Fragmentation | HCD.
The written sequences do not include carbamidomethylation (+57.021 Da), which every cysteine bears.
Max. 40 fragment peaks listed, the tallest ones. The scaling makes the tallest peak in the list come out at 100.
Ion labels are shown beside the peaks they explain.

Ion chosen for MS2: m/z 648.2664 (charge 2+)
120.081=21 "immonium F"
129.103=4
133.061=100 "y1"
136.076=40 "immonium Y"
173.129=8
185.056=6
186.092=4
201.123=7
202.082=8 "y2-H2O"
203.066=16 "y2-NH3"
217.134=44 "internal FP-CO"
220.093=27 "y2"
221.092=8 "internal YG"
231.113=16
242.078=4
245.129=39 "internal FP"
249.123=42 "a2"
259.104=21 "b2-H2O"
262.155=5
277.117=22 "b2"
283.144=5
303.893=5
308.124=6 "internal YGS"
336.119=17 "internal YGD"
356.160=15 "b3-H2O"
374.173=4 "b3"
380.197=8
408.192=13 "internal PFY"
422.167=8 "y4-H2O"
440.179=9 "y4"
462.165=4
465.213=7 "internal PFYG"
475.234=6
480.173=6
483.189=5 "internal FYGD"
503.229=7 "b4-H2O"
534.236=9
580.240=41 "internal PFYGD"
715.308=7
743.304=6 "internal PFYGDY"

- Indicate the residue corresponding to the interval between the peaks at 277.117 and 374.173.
  The peaks are 97.056 apart, matching proline (P) with residue mass 97.053.

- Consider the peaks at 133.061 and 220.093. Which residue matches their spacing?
  The separation is 87.032, consistent with serine (S) at residue mass 87.032.

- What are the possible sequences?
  {"EFPFYGDYGSN": "99%"}

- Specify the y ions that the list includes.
  y1, y2 and y4.